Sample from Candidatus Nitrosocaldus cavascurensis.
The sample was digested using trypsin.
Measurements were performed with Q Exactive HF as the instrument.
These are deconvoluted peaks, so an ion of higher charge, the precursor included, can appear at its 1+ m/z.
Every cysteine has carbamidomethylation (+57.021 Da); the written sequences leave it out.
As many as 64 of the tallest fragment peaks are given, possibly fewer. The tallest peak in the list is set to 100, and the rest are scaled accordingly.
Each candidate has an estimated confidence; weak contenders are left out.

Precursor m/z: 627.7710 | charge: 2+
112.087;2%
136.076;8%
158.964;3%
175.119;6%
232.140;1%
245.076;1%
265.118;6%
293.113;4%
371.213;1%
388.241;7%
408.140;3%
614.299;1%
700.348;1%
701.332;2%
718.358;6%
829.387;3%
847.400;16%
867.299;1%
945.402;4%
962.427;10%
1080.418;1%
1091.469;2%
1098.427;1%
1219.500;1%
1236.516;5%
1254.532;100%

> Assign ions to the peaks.
112.087 [imm(R-NH3)], 136.076 [imm(Y)], 175.119 [y1], 245.076 [internal ED], 265.118 [a2], 293.113 [b2], 371.213 [y3-NH3], 388.241 [y3], 408.140 [b3], 614.299 [y6-NH3], 700.348 [y7-H2O], 701.332 [y7-NH3], 718.358 [y7], 829.387 [y8-H2O], 847.400 [y8], 867.299 [b8], 945.402 [y9-NH3], 962.427 [y9], 1080.418 [b10], 1091.469 [y10], 1254.532 [parent]

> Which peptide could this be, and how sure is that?
YEDESGADGRR
Assignment confidence: 99%

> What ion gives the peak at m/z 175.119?
That peak, m/z 175.119, is y1: the last residue (R), charge 1+.

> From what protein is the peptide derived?
Putative Surface associated S-layer protein (NCAV_0187, A0A2K5AP30), residues 979 to 989.

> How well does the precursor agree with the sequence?
Error in ppm: +0.2 (calculated m/z 627.7709).